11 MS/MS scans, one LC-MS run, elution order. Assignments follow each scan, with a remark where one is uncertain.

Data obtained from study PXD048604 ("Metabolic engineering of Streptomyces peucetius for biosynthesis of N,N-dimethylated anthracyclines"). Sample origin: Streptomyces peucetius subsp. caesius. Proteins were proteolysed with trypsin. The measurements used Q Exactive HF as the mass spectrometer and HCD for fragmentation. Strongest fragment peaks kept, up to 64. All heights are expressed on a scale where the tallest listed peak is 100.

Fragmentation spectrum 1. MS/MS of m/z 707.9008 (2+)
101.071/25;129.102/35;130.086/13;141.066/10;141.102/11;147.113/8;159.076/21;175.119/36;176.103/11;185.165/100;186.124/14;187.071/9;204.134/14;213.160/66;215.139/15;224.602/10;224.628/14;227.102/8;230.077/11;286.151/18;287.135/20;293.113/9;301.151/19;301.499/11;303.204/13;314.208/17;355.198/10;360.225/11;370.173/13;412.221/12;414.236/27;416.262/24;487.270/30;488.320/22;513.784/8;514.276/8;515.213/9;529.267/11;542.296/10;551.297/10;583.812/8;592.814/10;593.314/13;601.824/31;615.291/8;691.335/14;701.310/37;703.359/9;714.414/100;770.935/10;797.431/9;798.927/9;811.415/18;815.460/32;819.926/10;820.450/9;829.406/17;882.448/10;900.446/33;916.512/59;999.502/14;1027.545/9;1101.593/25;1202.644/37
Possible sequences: {"VLTGQTTPEK[+57.0215]GVK": "60%"}
Annotation:
101.071	imm Q
129.102	y1-H2O
130.086	y1-NH3
141.066	int(TG-H2O)
147.113	y1
159.076	int(TG)
185.165	a2
213.160	b2
215.139	int(LT)
227.102	int(PE)
287.135	int(TGQ)
303.204	y3
314.208	b3
412.221	int(PEK[+57.0215])
488.320	y4
513.784	y9-H2O 2+
514.276	y9-NH3 2+
542.296	y10-H2O 2+
551.297	y10 2+
592.814	y11-H2O 2+
593.314	y11-NH3 2+
601.824	y11 2+
714.414	y6
815.460	y7
916.512	y8
1027.545	y9-NH3
1101.593	y10
1202.644	y11

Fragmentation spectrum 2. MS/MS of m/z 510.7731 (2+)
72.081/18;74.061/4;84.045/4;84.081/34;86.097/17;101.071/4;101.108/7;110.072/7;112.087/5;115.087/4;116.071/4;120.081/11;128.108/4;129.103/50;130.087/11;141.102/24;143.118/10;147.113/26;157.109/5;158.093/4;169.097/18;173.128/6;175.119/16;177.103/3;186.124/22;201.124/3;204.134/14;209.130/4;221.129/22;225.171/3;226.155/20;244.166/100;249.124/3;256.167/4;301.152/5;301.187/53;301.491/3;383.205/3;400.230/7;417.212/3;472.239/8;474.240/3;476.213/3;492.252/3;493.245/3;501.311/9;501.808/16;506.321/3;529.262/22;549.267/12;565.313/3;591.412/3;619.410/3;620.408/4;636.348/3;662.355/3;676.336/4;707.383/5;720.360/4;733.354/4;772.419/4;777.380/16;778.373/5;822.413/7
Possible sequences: {"TFK[+57.0215]DIDPK": "55%"}
Annotation:
74.061	a1
84.081	imm K-NH3
86.097	imm L/I
101.108	imm K
120.081	imm F
129.103	y1-H2O
130.087	y1-NH3
147.113	y1
221.129	a2
226.155	y2-H2O
244.166	y2
249.124	b2
417.212	b3-NH3
529.262	int(K[+57.0215]DID)
549.267	b4
662.355	b5
772.419	y6
777.380	b6

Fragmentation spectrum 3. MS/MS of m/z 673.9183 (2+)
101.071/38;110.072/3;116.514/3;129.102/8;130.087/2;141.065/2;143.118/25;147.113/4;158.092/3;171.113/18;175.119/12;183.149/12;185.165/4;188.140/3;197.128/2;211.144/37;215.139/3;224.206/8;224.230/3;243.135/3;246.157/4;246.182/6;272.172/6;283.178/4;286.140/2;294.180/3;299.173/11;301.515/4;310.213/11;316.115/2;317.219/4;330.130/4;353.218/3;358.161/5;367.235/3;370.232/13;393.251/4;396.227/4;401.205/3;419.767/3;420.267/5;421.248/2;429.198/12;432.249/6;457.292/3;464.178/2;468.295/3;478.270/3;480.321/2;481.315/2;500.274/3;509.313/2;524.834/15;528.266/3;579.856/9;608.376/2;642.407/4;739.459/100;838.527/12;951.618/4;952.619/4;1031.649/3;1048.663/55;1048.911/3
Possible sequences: {"GLQPLVPGKK[+57.0215]PR": "70%", "GLQPLVPGK[+57.0215]KPR": "5%"}
Positional isomers that this scan does not fully resolve.
Annotation, taking the likeliest candidate:
101.071	imm Q
143.118	a2
158.092	y1-NH3
171.113	b2
175.119	y1
183.149	int(PL-CO)
197.128	int(VP)
211.144	int(PL)
272.172	y2
283.178	int(K[+57.0215]P)
299.173	b3
310.213	int(PLV)
367.235	int(LVPG)
370.232	y6 2+
396.227	b4
419.767	y7 2+
457.292	y3
468.295	int(PGKK[+57.0215])
481.315	a5
509.313	b5
524.834	y9 2+
608.376	b6
642.407	y5
739.459	y6
838.527	y7
951.618	y8
952.619	y8 13C
1048.663	y9

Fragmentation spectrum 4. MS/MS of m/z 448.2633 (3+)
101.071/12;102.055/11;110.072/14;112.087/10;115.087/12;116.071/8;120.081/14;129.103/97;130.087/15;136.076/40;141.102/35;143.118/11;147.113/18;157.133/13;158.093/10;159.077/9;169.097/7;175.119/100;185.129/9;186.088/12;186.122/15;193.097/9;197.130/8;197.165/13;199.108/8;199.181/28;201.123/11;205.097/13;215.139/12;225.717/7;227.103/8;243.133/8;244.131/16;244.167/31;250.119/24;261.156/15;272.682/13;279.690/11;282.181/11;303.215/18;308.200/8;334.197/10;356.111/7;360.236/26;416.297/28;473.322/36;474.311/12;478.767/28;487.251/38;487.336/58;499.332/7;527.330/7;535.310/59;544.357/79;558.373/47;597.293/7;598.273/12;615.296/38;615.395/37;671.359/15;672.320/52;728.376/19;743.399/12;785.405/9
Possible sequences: {"KLEEDLAAIK[+57.0215]R": "65%", "K[+57.0215]LEEDLAAIKR": "5%"}
Positional isomers that this scan does not fully resolve.
Annotation, taking the likeliest candidate:
102.055	imm E
112.087	imm R-NH3
158.093	y1-NH3
175.119	y1
272.682	y4 2+
308.200	y5 2+
360.236	y2
473.322	y3
527.330	y4-NH3
544.357	y4
597.293	b5-H2O
598.273	b5-NH3
615.296	b5
615.395	y5
728.376	b6

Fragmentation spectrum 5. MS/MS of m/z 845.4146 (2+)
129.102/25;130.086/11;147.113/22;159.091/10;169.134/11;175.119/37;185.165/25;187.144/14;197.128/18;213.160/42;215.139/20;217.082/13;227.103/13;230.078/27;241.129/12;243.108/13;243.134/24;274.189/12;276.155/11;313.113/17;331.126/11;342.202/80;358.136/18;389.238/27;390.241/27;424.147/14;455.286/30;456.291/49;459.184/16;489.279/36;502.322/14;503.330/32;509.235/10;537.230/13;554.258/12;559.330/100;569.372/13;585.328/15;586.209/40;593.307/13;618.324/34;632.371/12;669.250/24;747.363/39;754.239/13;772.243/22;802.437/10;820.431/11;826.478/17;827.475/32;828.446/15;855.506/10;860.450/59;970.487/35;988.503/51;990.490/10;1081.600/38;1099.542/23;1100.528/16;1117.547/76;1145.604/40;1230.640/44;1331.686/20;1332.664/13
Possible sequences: {"GANDTLEQLEEARDK via the M+1 peak": "99%"}
From protein: Superoxide dismutase (OGH68_11990, A0ABY6I5M7) | Location: 39-53
Annotation:
129.102	y1-H2O
130.086	y1-NH3
147.113	y1
243.108	b3
313.113	int(NDT-H2O)
331.126	int(NDT)
358.136	b4
459.184	b5
489.279	y4
554.258	b6-H2O
618.324	y5
747.363	y6
860.450	y7
970.487	y8-H2O
988.503	y8
1099.542	y9-H2O
1100.528	y9-NH3
1117.547	y9
1230.640	y10
1331.686	y11

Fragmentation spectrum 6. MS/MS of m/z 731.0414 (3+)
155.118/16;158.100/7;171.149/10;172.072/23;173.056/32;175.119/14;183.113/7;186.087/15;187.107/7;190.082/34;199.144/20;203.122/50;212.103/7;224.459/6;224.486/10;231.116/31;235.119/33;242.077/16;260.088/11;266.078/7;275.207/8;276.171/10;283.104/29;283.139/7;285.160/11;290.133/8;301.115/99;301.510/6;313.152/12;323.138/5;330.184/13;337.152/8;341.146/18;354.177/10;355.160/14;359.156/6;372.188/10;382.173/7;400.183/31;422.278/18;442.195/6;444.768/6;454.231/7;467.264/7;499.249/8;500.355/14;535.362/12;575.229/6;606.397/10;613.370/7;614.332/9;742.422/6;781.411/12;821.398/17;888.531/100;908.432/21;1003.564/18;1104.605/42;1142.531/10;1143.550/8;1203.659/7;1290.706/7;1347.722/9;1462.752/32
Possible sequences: {"DGQVVMVN[+0.9840]GSVTDPNAALFKK": "90%"}
Annotation:
171.149	int(VV-CO)
173.056	b2
186.087	int(GQ)
187.107	int(SV)
199.144	int(VV)
203.122	int(VM-CO)
212.103	int(PN)
231.116	int(VM)
242.077	int(N[+0.9840]GS-H2O)
260.088	int(N[+0.9840]GS)
275.207	y2
276.171	int(FK)
283.104	b3-H2O
283.139	int(PNA)
301.115	b3
330.184	int(VVM)
354.177	int(PNAA)
359.156	int(VN[+0.9840]GS)
372.188	a4
382.173	b4-H2O
400.183	b4
422.278	y3
444.768	y8 2+
467.264	int(PNAAL)
499.249	b5
535.362	y4
606.397	y5
614.332	int(PNAALF)
781.411	y15 2+
888.531	y8
1003.564	y9
1104.605	y10
1290.706	y12
1347.722	y13
1462.752	y14

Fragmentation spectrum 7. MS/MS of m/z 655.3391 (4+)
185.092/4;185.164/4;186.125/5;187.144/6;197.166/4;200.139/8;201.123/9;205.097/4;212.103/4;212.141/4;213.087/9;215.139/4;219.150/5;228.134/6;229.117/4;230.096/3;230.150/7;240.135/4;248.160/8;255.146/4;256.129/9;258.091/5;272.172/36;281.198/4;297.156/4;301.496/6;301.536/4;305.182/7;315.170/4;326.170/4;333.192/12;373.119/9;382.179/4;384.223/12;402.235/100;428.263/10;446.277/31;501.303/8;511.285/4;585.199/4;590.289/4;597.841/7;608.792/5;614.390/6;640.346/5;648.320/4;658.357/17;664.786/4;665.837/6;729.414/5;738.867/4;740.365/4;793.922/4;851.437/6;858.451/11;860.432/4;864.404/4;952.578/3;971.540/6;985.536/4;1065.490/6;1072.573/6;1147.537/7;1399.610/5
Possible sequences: {"FGKLPDPC[+57.0215]DSIGEKTIEDLVPGTK via the M+2 peak": "99%"}
Annotation:
185.092	int(PD-CO)
186.125	int(GK)
187.144	int(TI-CO)
201.123	int(SI)
205.097	b2
213.087	int(PD)
215.139	int(TI)
229.117	int(DL)
230.096	int(PC[+57.0215]-CO)
230.150	y2-H2O
248.160	y2
256.129	int(PGT)
258.091	int(PC[+57.0215])
272.172	b5 2+
305.182	y3
326.170	int(LPD)
333.192	b3
373.119	int(DPC[+57.0215])
384.223	y4-H2O
402.235	y4
428.263	b4-H2O
446.277	b4
501.303	y5
585.199	int(PDPC[+57.0215]D)
614.390	y6
640.346	b6-H2O
658.357	b6
729.414	y7
858.451	y8
971.540	y9
1399.610	b13-NH3

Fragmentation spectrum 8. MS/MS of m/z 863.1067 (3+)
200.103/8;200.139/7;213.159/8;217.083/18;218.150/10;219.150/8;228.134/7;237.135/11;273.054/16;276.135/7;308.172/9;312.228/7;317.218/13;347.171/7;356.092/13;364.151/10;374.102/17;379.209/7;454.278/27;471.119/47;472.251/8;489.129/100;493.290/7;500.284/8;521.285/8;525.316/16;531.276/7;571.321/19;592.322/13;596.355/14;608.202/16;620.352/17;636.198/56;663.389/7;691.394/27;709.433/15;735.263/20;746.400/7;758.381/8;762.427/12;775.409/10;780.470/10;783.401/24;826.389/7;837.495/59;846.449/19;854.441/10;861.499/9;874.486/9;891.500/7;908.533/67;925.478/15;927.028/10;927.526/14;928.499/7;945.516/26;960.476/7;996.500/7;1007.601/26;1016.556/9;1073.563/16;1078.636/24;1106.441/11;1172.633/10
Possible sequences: {"C[+39.9949]ETDFVAKGDKFQAVAGALAAHVAK": "75%"}
Annotation:
200.103	int(QA)
200.139	y2-H2O
217.083	int(TD)
218.150	y2
228.134	int(VAG)
237.135	int(HV)
273.054	b2
276.135	int(FQ)
308.172	int(AHV)
317.218	y3
347.171	int(FQA)
356.092	b3-H2O
364.151	int(TDF)
374.102	b3
379.209	int(AAHV)
454.278	y4
471.119	b4-H2O
489.129	b4
525.316	y5
596.355	y6
608.202	a5
636.198	b5
709.433	y7
735.263	b6
780.470	y8
837.495	y9
891.500	y18 2+
908.533	y10
927.028	y19 2+
927.526	y19 2+ 13C
1007.601	y11
1078.636	y12
1106.441	b10

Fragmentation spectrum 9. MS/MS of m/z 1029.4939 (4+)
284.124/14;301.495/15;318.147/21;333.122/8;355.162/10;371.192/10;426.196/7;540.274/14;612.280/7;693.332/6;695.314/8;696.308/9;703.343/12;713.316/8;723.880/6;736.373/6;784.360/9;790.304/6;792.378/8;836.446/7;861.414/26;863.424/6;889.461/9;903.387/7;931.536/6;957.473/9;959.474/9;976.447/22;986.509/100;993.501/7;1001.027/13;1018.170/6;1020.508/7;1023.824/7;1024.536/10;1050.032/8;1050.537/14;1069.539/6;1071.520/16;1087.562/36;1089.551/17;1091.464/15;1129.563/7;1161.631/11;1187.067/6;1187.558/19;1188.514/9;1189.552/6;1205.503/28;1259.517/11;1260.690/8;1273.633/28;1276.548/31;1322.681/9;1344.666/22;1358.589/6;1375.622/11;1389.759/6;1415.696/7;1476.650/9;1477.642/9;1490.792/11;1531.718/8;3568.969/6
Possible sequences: {"C[+57.0215]AVDAGDVLKSEKDGVVQEVSADYVTTANDDGTYTTYR via the M+2 peak": "90%"}
Annotation:
371.192	int(DGVV)
540.274	y4
703.343	y5
861.414	y7
863.424	b17-H2O 2+
976.447	y8
1050.537	b20 2+
1071.520	y29 3+
1091.464	y9
1129.563	b22 2+
1187.067	b23 2+
1205.503	y10
1259.517	y11-NH3
1276.548	y11

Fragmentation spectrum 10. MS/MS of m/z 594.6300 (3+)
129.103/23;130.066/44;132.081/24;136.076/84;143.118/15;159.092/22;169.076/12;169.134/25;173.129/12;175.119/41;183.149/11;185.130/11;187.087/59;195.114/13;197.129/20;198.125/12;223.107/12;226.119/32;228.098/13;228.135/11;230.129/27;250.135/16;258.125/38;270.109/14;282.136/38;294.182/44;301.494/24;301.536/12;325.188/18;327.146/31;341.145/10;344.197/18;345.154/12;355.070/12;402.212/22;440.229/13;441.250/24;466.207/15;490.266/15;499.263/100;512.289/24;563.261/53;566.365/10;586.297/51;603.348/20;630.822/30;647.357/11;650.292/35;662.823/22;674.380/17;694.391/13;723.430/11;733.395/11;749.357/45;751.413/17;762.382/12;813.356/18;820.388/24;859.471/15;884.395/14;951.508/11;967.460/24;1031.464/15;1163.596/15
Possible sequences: {"AWSLPPVFAYSPGAM[+31.9898]R": "85%"}
Annotation:
136.076	imm Y
159.092	imm W
175.119	y1
226.119	int(PGA)
230.129	a2
258.125	b2
282.136	y5 2+
294.182	int(PPV)
327.146	b3-H2O
344.197	int(PVF)
345.154	b3
440.229	b4-H2O
441.250	int(PPVF)
466.207	y4
512.289	int(PPVFA)
563.261	y5
650.292	y6
662.823	y12 2+
733.395	b7-H2O
751.413	b7
813.356	y7
884.395	y8
951.508	b9-H2O
1031.464	y9

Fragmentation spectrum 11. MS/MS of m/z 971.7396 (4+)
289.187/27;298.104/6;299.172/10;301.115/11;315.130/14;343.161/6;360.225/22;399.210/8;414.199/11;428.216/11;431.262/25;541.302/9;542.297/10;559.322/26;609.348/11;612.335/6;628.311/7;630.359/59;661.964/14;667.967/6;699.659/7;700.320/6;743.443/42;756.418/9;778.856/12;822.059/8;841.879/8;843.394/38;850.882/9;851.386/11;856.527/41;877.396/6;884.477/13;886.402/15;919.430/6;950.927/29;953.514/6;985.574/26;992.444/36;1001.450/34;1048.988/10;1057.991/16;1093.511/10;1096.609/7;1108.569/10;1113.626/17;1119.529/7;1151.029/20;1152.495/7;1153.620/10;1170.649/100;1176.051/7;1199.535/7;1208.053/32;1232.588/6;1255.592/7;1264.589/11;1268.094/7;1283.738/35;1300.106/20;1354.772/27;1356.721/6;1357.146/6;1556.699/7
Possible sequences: {"AGRNPLFQSHM[+15.9949]WDGSAETLADNLAIGQELLAQAAAAK via the M+2 peak": "99%"}
Annotation:
289.187	y3
299.172	int(NLA)
301.115	int(ADN)
315.130	int(GQE)
343.161	int(DNL)
360.225	y4
399.210	b4
414.199	int(LADN)
428.216	int(IGQE)
431.262	y5
542.297	y6-NH3
559.322	y6
609.348	b6
628.311	b11 2+
630.359	y7
667.967	b18 3+
743.443	y8
756.418	b7
778.856	b13 2+
841.879	b15-H2O 2+
843.394	b23 3+
850.882	b15 2+
851.386	b15 2+ 13C
856.527	y9
877.396	b16-H2O 2+
884.477	b8
886.402	b16 2+
950.927	b17 2+
985.574	y10
992.444	b18-H2O 2+
1001.450	b18 2+
1048.988	b19-H2O 2+
1057.991	b19 2+
1093.511	b20 2+
1096.609	y11-NH3
1108.569	b10
1113.626	y11
1151.029	b21 2+
1153.620	y12-NH3
1170.649	y12
1199.535	b22-NH3 2+
1208.053	b22 2+
1255.592	b11
1264.589	b23 2+
1283.738	y13
1300.106	b24 2+
1354.772	y14
1556.699	b13